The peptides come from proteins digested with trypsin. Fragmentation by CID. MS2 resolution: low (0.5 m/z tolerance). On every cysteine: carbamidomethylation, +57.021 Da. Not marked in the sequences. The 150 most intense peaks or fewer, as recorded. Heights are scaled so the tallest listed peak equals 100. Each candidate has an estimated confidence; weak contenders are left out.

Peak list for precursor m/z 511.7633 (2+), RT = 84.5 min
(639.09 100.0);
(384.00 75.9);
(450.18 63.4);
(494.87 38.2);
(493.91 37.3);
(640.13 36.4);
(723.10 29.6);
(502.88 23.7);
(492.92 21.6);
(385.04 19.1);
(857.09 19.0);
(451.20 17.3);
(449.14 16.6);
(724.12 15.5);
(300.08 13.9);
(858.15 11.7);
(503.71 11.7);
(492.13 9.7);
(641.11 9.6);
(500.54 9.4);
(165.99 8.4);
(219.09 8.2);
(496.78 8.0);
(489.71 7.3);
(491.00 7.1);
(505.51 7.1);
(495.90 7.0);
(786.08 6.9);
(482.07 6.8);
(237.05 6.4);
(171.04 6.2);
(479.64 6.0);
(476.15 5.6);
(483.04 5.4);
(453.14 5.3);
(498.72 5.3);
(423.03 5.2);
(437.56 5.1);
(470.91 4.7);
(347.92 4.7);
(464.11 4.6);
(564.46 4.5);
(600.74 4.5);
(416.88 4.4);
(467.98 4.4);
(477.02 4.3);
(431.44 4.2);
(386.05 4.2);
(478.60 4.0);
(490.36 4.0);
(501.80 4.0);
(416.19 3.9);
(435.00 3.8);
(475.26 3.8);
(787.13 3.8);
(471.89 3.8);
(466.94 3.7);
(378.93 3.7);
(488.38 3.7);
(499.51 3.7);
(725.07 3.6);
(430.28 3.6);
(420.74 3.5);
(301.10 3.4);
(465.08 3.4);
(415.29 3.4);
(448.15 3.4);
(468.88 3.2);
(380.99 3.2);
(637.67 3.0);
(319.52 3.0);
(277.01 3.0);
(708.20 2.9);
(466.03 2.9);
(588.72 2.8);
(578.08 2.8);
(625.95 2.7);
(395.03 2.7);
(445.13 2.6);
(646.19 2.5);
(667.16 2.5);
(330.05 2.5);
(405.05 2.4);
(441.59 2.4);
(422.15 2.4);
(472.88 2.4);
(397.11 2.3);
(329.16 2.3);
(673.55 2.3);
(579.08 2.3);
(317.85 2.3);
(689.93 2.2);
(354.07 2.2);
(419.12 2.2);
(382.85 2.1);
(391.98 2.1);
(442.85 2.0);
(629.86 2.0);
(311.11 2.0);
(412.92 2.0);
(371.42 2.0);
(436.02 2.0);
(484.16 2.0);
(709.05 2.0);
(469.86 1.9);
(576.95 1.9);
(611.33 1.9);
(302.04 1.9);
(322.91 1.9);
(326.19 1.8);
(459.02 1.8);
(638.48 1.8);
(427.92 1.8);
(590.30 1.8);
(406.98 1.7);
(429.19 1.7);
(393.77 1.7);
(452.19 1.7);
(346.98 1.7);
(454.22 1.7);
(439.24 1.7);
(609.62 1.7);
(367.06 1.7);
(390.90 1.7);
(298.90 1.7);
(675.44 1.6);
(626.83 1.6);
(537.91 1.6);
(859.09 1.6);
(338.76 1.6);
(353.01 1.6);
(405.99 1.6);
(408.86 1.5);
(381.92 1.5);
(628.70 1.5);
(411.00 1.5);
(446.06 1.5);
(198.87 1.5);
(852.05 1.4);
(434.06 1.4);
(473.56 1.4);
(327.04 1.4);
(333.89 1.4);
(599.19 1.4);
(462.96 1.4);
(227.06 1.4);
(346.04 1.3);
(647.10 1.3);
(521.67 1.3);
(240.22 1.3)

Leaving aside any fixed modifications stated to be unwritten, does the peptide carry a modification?
No modification to report.

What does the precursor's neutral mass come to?
Computed: 1021.512 Da. Method: (m/z − 1.00728) × 2.

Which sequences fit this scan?
- GLEPIEFAF (confidence 0.90)

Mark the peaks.
y1 165.99 | b2 171.04 | y2 237.05 | b3 300.08 | y3 384.00 | y3 iso1 385.04 | b4 397.11 | b5-H2O 492.13 | precursor-H2O^2 502.88 | b6 639.09 | b6 iso1 640.13 | y6 723.10 | y6 iso1 724.12 | b8 857.09 | b8 iso1 858.15

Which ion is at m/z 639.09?
The peak at m/z 639.09 belongs to b6, i.e. the first 6 residues (GLEPIE), charge 1+.

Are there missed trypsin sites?
None were missed.

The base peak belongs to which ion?
m/z 639.09 corresponds to b6, i.e. the first 6 residues (GLEPIE), charge 1+.